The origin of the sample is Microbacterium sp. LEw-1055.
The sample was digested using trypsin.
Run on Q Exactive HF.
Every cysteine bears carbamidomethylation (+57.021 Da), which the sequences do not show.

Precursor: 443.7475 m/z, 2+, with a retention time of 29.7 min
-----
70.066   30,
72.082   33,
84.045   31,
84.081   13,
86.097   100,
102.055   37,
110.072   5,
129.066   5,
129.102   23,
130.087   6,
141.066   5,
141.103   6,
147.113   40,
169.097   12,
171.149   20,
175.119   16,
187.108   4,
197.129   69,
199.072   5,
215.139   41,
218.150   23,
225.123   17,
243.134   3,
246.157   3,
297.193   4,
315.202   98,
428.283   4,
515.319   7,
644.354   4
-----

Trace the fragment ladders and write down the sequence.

The precursor, m/z 443.7475 with charge state 2+, has neutral mass 885.480 Da.

y series read C-terminus first; origin at water plus a proton (19.018):
y1 147.113: +128.095 = K
y2 218.150: +71.037 = A
y3 315.202: +97.052 = P
y4 428.283: +113.081 = L/I
y5 515.319: +87.036 = S
y6 644.354: +129.035 = E
Final y -> MH+: 242.13 = perhaps E + L/I, or K + N (order unknown)

That gives {242.13}ESLPAK; these steps do not settle the rest. L stands for leucine or isoleucine, which have the same mass.

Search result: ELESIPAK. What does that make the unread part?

242.13: EL, 242.127 by calculation
The whole peptide comes to 885.481 Da, against 885.480 measured.

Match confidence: high, 99%
Assignments:
* 70.07 = imm(P)
* 84.05 = imm(E-H2O)
* 84.08 = imm(K-NH3)
* 86.10 = imm(L/I)
* 102.06 = a1
* 129.10 = y1-H2O
* 130.09 = y1-NH3
* 141.10 = internal PA-CO
* 147.11 = y1
* 169.10 = internal PA
* 215.14 = a2
* 218.15 = y2
* 225.12 = b2-H2O
* 243.13 = b2
* 297.19 = y3-H2O
* 315.20 = y3
* 428.28 = y4
* 515.32 = y5
* 644.35 = y6